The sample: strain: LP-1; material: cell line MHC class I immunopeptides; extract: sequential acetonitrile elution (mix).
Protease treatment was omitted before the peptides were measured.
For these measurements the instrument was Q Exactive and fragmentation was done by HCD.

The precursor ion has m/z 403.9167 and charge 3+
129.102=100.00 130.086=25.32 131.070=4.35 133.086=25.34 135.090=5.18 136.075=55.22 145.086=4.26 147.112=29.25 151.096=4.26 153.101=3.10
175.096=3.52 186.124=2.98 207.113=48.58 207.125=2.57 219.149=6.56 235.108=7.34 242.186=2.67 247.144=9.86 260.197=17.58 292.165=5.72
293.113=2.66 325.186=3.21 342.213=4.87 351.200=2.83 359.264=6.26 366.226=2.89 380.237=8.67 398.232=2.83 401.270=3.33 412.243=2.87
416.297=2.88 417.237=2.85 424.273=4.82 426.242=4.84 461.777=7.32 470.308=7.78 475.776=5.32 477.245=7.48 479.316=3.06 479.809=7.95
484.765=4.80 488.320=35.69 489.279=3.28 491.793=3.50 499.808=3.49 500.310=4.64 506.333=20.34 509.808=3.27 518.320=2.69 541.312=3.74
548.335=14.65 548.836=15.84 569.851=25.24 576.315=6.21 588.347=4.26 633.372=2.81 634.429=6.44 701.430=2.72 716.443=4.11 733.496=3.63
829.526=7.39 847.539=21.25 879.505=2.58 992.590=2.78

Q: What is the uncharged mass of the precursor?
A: The expression (m/z − 1.00728) × 3 evaluates to 1208.728 Da.

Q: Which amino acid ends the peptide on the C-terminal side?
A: It is lysine (K).

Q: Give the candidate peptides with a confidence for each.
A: AYKNVKFVLK
Match confidence: 0.99
Next best: -

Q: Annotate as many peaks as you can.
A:
y1-H2O: 129.102
y1-NH3: 130.086
imm(Y): 136.075
y1: 147.112
a2: 207.113
internal FV-CO: 219.149
b2: 235.108
y2-H2O: 242.186
internal FV: 247.144
y2: 260.197
internal YK: 292.165
internal KNV: 342.213
y3: 359.264
y9^3+: 380.237
b7-H2O^2+: 417.237
y7^2+: 424.273
b7^2+: 426.242
internal KNVK: 470.308
b8^2+: 475.776
b4: 477.245
y8-NH3^2+: 479.809
y8^2+: 488.320
internal NVKF: 489.279
y4: 506.333
y9^2+: 569.851
b5: 576.315
y5: 634.429
y6: 733.496
y7: 847.539